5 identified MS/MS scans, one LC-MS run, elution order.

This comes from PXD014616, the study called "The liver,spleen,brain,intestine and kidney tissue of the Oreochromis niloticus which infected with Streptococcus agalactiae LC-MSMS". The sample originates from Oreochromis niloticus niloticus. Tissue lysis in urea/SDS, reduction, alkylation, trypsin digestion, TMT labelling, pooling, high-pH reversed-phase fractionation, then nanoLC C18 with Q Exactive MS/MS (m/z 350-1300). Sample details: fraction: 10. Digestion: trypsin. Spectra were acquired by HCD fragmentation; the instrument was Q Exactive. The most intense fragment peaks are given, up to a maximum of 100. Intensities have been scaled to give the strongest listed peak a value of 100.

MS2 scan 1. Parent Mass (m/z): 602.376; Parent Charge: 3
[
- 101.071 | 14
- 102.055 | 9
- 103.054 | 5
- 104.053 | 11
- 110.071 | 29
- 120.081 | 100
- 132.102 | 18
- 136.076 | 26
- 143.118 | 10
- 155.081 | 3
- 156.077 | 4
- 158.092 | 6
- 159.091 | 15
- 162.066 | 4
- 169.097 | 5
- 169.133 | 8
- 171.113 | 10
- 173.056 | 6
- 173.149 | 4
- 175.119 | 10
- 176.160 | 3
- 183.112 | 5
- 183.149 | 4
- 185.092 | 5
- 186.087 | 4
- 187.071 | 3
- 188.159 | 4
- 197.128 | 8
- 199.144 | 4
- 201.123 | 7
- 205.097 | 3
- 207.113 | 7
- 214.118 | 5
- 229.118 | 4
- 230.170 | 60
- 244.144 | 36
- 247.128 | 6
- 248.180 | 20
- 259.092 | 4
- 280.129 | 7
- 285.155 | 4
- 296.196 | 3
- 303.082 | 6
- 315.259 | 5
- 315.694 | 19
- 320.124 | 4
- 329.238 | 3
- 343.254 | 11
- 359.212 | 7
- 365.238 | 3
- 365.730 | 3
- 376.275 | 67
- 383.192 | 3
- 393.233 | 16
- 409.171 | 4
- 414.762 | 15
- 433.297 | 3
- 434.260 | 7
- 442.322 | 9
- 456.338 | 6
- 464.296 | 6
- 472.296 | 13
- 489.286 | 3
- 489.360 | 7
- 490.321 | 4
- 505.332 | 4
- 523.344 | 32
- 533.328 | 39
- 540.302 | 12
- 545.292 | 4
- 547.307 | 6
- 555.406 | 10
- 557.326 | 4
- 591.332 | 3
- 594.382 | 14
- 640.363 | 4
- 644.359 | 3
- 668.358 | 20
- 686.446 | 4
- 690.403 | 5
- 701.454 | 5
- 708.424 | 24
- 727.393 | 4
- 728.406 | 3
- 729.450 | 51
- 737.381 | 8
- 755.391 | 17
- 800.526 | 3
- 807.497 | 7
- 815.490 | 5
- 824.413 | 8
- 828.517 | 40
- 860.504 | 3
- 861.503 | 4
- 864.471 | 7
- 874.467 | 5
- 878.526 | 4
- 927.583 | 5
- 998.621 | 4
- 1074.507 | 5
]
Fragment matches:
376.275: y1 +K(tmt)
523.344: y2 +F
594.382: y3 +A
708.424: y4 +N
807.497: y5 +V
878.526: y6 +A
434.260: b2 +(tmt)-FG
533.328: b3 +V
729.450: b5 +PV
828.517: b6 +V
927.583: b7 +V
998.621: b8 +A
861.503: y6-NH3
505.332: a3
701.454: a5
800.526: a6
285.155: int AVN
296.196: int VPV
120.081: F immonium
230.170: intact tag
Best candidate: (tmt)-FGVPVVVAVNAFK(tmt)
P(correct): 99%
Other possibilities: n/a
Residues the ladder does not order: F1-G2, P4-V5

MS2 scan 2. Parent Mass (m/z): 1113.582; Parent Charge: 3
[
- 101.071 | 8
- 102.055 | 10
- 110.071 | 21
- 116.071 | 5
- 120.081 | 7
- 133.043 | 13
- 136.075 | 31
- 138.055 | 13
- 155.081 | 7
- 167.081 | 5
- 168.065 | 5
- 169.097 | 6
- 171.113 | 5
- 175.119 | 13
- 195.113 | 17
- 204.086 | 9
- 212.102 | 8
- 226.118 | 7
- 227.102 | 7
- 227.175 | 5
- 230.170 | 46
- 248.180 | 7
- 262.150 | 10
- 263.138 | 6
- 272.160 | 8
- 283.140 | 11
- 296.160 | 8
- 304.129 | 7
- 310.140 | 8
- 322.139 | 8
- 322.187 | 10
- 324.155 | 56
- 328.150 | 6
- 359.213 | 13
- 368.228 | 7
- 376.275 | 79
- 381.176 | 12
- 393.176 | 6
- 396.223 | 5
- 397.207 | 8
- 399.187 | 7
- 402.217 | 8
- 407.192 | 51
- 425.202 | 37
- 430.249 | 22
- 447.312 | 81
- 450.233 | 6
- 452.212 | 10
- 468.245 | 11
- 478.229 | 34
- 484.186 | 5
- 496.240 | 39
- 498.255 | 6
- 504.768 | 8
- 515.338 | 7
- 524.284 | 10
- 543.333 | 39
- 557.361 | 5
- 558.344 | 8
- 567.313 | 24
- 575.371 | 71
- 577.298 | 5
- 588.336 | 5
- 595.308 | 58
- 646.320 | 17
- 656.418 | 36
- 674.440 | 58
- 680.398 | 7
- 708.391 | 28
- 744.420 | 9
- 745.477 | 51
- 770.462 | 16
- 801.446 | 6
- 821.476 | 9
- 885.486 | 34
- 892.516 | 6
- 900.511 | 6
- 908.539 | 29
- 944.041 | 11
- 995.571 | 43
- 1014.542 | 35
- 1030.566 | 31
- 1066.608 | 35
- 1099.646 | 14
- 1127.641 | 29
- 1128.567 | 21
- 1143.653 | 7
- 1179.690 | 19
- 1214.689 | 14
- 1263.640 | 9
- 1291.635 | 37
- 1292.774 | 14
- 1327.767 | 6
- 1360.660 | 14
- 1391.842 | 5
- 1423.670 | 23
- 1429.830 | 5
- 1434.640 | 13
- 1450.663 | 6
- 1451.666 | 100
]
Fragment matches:
376.275: y1 +K(tmt)
447.312: y2 +A
575.371: y3 +Q
674.440: y4 +V
745.477: y5 +A
908.539: y6 +Y
995.571: y7 +S
1066.608: y8 +A
1179.690: y9 +L
1292.774: y10 +L
1391.842: y11 +V
944.041: y16++
359.213: b1 +(tmt)-E
430.249: b2 +A
543.333: b3 +I
656.418: b4 +L
770.462: b5 +N
885.486: b6 +D
1128.567: b8 +EN
1291.635: b9 +Y
1451.666: b10 +C(cam)
557.361: y3-H2O
558.344: y3-NH3
1434.640: b10-NH3
515.338: a3
1263.640: a9
1423.670: a10
171.113: int AV
195.113: int PP
227.102: int PE
227.175: int IL
272.160: int TAV
304.129: int ASY-H2O
310.140: int PET-H2O
322.139: int ASY
324.155: int PPE
328.150: int PET
393.176: int ASYA
399.187: int PETA
425.202: int PPET
484.186: int C(cam)PPE
496.240: int PPETA
498.255: int PETAV
595.308: int PPETAV
101.071: Q immonium
102.055: E immonium
133.043: C(cam) immonium
136.075: Y immonium
230.170: intact tag
Best candidate: (tmt)-EAILNDENYC(cam)PPETAVLLASYAVQAK(tmt) as its M+1 isotope
P(correct): 99%
Other possibilities: n/a
Residues the ladder does not order: E7-N8, P11-A15

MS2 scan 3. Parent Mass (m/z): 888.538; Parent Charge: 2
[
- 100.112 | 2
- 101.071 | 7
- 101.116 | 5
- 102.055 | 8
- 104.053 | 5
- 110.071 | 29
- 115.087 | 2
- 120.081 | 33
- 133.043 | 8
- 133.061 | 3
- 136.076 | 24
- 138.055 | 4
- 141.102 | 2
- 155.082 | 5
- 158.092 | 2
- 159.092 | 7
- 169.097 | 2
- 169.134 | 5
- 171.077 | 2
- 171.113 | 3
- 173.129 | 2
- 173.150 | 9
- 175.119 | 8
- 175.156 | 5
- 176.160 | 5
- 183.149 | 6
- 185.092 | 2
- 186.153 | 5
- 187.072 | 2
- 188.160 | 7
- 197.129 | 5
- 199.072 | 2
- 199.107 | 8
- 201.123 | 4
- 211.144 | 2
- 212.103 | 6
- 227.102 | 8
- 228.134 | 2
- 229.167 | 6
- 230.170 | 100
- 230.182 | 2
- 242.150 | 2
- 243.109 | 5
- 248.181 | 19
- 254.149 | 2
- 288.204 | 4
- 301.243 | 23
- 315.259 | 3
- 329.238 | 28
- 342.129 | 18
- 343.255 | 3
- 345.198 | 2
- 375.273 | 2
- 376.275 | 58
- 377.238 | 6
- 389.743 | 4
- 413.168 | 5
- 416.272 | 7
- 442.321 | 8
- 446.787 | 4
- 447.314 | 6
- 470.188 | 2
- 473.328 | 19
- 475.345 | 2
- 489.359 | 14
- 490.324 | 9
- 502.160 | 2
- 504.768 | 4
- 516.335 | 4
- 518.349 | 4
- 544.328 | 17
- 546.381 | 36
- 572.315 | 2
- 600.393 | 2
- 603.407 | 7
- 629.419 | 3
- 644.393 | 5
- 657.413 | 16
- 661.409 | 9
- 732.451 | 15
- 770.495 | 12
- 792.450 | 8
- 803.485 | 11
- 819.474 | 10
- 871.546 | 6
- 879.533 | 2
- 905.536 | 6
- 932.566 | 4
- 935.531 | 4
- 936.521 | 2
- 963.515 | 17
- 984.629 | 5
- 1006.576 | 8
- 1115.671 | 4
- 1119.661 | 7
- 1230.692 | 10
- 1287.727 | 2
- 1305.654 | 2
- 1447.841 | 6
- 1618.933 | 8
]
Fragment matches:
376.275: y1 +K(tmt)
489.359: y2 +L
546.381: y3 +G
661.409: y4 +D
792.450: y5 +M
905.536: y6 +L
1006.576: y7 +T
1119.661: y8 +L
1447.841: y11 +SQL
329.238: b1 +(tmt)-V
416.272: b2 +S
544.328: b3 +Q
657.413: b4 +L
770.495: b5 +L
871.546: b6 +T
984.629: b7 +L
1115.671: b8 +M
1230.692: b9 +D
1287.727: b10 +G
301.243: a1
516.335: a3
629.419: a4
879.533: prec-H2O++
101.071: Q immonium
104.053: M immonium
230.170: intact tag
Best candidate: (tmt)-VSQLLTLMDGLK(tmt)
P(correct): 99%
Other possibilities: n/a
Residues the ladder does not order: none

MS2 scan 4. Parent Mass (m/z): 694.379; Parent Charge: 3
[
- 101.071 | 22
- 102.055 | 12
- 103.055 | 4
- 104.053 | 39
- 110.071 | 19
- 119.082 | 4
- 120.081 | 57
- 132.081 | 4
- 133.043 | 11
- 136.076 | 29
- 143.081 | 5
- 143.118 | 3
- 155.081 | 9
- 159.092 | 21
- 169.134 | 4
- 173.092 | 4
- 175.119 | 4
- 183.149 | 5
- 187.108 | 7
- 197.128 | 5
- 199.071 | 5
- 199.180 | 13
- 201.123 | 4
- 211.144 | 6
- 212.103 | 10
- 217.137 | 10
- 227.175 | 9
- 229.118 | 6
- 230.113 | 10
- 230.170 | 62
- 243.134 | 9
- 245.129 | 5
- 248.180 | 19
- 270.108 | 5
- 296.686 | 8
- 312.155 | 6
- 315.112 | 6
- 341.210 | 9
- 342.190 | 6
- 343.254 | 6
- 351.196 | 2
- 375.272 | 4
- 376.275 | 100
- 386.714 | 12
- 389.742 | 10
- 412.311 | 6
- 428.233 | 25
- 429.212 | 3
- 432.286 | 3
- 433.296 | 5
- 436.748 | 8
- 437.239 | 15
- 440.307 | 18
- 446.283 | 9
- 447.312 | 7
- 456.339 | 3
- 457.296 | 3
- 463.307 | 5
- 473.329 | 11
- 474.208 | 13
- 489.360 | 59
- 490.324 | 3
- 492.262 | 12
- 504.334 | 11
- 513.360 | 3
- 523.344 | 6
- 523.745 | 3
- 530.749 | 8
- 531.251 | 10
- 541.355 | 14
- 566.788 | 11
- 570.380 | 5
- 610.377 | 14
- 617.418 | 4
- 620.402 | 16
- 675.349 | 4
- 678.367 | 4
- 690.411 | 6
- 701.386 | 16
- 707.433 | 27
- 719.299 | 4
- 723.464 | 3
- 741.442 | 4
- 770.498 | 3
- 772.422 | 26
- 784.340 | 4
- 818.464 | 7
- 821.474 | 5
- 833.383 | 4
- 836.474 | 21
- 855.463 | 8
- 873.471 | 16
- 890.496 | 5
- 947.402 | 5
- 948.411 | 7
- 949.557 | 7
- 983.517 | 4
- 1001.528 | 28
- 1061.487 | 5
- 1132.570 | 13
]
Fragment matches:
376.275: y1 +K(tmt)
489.360: y2 +I
620.402: y3 +M
707.433: y4 +S
836.474: y5 +E
949.557: y6 +L
440.307: b2 +(tmt)-PI
541.355: b3 +T
701.386: b4 +C(cam)
772.422: b5 +A
873.471: b6 +T
1001.528: b7 +Q
1132.570: b8 +M
690.411: y4-NH3
818.464: y5-H2O
523.344: b3-H2O
855.463: b6-H2O
983.517: b7-H2O
412.311: a2
513.360: a3
101.071: Q immonium
102.055: E immonium
104.053: M immonium
133.043: C(cam) immonium
230.170: intact tag
Best candidate: (tmt)-PITC(cam)ATQMLESMIK(tmt)
P(correct): 99%
Other possibilities: n/a
Residues the ladder does not order: P1-I2

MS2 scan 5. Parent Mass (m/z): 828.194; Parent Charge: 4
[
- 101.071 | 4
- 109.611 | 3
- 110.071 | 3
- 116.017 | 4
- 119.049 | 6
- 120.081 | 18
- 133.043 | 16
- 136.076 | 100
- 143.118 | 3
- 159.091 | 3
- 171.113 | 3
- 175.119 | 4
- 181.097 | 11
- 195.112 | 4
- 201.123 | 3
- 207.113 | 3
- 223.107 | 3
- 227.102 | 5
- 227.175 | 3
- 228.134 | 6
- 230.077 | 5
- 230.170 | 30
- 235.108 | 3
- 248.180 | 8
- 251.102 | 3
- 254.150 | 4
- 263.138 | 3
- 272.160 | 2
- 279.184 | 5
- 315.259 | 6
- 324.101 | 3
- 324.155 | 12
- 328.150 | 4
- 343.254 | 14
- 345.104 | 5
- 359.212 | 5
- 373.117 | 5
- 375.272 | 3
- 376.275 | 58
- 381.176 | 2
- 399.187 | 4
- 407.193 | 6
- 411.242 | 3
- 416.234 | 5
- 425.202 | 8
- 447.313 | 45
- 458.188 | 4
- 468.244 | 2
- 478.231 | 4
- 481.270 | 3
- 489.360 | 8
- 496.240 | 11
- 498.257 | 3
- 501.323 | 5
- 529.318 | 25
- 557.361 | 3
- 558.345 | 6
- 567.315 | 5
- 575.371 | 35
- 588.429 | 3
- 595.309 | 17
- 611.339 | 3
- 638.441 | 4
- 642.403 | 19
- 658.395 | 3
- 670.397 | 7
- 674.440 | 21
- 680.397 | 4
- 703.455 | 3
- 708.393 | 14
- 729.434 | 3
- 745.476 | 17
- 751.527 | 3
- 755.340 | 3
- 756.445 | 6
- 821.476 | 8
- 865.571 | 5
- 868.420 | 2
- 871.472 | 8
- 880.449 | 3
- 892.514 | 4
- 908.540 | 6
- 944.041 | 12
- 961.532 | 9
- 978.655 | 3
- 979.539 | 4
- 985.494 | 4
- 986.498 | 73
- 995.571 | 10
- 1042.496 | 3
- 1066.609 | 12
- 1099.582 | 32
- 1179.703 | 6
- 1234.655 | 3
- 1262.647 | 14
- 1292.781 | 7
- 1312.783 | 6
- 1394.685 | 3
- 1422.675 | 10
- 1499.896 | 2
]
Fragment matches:
376.275: y1 +K(tmt)
447.313: y2 +A
575.371: y3 +Q
674.440: y4 +V
745.476: y5 +A
908.540: y6 +Y
995.571: y7 +S
1066.609: y8 +A
1179.703: y9 +L
1292.781: y10 +L
944.041: y16++
359.212: b1 +(tmt)-E
416.234: b2 +G
529.318: b3 +I
642.403: b4 +L
756.445: b5 +N
871.472: b6 +D
986.498: b7 +D
1099.582: b8 +I
1262.647: b9 +Y
1422.675: b10 +C(cam)
557.361: y3-H2O
558.345: y3-NH3
501.323: a3
1234.655: a9
1394.685: a10
143.118: int GI-CO
171.113: int GI
195.112: int PP
207.113: int YA-CO
223.107: int SY-CO
227.102: int PE
227.175: int IL
228.134: int LN
230.077: int ND
235.108: int YA
251.102: int SY
254.150: int TAV-H2O
272.160: int TAV
324.101: int YC(cam)
324.155: int PPE
328.150: int PET
345.104: int NDD
399.187: int PETA
425.202: int PPET
458.188: int LNDD
496.240: int PPETA
498.257: int PETAV
595.309: int PPETAV
611.339: int PETAVL
101.071: Q immonium
133.043: C(cam) immonium
136.076: Y immonium
230.170: intact tag
Best candidate: (tmt)-EGILNDDIYC(cam)PPETAVLLASYAVQAK(tmt) as its M+1 isotope
P(correct): 99%
Other possibilities: n/a
Residues the ladder does not order: P11-V16